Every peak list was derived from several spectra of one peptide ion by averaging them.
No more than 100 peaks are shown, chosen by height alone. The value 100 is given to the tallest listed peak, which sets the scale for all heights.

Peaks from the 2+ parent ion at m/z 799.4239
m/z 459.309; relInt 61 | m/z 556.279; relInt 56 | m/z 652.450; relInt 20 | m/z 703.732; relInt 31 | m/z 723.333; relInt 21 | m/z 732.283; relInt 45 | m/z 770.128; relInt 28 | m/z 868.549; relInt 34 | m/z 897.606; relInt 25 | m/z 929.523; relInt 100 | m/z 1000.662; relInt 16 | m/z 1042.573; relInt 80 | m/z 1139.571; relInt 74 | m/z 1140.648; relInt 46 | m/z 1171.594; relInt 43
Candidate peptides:
  NGRVEILNNELGNR (confidence 60%)
Fragment ions:
556.28 b5
1042.57 y9
1139.57 b10
1171.59 y10

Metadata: Source species: Plasmodium falciparum. Fragment ions were generated by CID.